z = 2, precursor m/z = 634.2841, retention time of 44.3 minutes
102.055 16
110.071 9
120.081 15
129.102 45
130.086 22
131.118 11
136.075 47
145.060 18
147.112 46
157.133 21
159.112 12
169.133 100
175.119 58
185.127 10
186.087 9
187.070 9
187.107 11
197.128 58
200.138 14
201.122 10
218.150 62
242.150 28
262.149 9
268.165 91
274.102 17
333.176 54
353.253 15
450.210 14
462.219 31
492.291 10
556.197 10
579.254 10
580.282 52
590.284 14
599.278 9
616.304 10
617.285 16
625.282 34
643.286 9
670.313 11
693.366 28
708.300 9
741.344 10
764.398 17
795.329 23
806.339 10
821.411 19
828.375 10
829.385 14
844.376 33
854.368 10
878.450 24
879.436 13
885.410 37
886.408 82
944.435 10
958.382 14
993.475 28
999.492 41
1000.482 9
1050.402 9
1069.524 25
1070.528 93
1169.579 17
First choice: IQIHC(+47.98)YEDAK - fairly high, 90%
Modified residues: trioxidation on C5
Chemical formula: C53H82N14O20S
Calculated monoisotopic mass: 1266.5551 Da
Error: -1.1 ppm
Matched intensity: 27%
Bond coverage: 7 of 9
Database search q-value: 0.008
Observed mass: 1266.554 Da
Order not fixed by the main ion series: I1-Q2, I3-H4
Explained peaks:
y1	147.112
y2	218.150
y3	333.176
y4	462.219
y5	625.282
b2	242.150
b4	492.291
b5	643.286
y1-H2O	129.102
y1-NH3	130.086
y2-H2O	200.138
y2-NH3	201.122
imm. E	102.055
imm. H	110.071
imm. Y	136.075

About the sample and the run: The material is from Marchantia polymorpha. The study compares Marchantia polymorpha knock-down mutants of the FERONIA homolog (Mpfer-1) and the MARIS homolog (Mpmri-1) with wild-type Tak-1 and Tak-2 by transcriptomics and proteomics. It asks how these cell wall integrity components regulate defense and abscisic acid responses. The sample: run type: fraction series; material: thallus with rhizoids; pooled conditions: Tak-1, Tak-2, Mpfer-1, Mpmri-1; extract: strong cation exchange fractionation; fraction: SCX fraction 6. The peptides come from proteins digested with trypsin. Instrument = Q Exactive Plus; fragmentation = HCD.